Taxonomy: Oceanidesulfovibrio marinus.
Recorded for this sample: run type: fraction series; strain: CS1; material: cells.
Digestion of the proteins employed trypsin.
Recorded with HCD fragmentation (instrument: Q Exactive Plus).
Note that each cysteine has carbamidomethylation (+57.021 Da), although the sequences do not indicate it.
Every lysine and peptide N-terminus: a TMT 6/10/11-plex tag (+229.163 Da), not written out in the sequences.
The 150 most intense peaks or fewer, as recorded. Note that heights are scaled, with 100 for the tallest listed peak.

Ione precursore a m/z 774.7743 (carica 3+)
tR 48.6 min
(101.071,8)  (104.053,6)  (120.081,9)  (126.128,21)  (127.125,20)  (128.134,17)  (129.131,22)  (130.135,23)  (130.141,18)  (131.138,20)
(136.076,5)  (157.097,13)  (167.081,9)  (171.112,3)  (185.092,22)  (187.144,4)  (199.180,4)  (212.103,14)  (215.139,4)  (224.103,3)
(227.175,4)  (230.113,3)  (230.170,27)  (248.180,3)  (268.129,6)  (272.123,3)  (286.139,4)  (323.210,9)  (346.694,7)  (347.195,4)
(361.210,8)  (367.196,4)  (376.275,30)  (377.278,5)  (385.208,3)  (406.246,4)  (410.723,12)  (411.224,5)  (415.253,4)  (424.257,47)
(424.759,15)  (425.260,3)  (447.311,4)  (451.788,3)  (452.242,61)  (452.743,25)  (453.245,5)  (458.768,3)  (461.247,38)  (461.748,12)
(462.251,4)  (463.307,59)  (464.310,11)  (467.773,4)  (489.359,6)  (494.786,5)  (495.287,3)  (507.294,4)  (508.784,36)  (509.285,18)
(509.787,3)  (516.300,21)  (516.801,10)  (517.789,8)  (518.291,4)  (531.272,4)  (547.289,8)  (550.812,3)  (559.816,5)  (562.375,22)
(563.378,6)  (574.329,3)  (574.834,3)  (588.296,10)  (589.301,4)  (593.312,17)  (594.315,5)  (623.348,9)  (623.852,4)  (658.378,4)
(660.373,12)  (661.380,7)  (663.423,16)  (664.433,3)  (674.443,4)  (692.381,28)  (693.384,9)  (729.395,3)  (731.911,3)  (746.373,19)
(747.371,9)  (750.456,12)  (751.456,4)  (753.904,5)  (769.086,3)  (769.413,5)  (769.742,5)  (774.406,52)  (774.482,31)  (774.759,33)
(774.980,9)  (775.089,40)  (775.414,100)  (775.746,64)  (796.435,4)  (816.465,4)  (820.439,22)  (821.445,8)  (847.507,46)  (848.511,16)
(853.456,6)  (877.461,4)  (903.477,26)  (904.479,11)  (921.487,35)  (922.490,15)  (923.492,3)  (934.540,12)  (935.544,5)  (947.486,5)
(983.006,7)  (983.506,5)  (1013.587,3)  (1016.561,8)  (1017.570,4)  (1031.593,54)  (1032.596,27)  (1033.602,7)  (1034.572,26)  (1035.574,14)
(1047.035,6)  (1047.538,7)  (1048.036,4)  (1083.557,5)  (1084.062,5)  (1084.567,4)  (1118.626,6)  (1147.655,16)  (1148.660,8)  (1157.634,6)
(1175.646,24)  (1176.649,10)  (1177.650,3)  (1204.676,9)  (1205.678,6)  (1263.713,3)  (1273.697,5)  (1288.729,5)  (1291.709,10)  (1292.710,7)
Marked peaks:
376.275  y1
463.307  y2
562.375  y3
663.423  y4
750.456  y5
847.507  y6
424.257  y6++
934.540  y7
467.773  y7++
1031.593  y8
516.300  y8++
1118.626  y9
559.816  y9++
1175.646  y10
1288.729  y11
593.312  b3
692.381  b4
820.439  b5
921.487  b6
1034.572  b7
1147.655  b8
1204.676  b9
1291.709  b10
323.210  y4-H2O++
415.253  y6-H2O++
458.768  y7-H2O++
1013.587  y8-H2O
507.294  y8-H2O++
550.812  y9-H2O++
1157.634  y10-H2O
903.477  b6-H2O
1016.561  b7-H2O
1273.697  b10-H2O
1263.713  a10
769.086  precursor-NH3+++
157.097  internal-SP-CO
167.081  internal-SP-H2O
171.112  internal-LG
185.092  internal-SP
187.144  internal-TL-CO
199.180  internal-LL-CO
212.103  internal-QT-H2O
215.139  internal-TL
227.175  internal-LL
230.113  internal-QT
268.129  internal-PST-H2O
272.123  internal-SPS
286.139  internal-PST
385.208  internal-PSTV
101.071  imm. Q
120.081  imm. F
230.170  tag ion
126.128  tag reporter
127.125  tag reporter
128.134  tag reporter
129.131  tag reporter
130.135  tag reporter
130.141  tag reporter
131.138  tag reporter
377.278  y1 13C
424.759  y6++ 13C
425.260  y6++ 13C2
464.310  y2 13C
516.801  y8++ 13C
563.378  y3 13C
594.315  b3 13C
693.384  b4 13C
751.456  y5 13C
821.445  b5 13C
848.511  y6 13C
904.479  b6-H2O 13C
922.490  b6 13C
923.492  b6 13C2
935.544  y7 13C
1017.570  b7-H2O 13C
1032.596  y8 13C
1033.602  y8 13C2
1035.574  b7 13C
1148.660  b8 13C
1176.649  y10 13C
1177.650  y10 13C2
1205.678  b9 13C
1292.710  b10 13C
Assignment: FSEVQTLLGSPSPSTVSK, probability 99%
Chemical formula: C98[13C]8H174N22[15N]2O33
Error: +5.4 ppm
Matched intensity: 57%
Cleavages seen: 15 of 17
Neutral mass: 2321.301 Da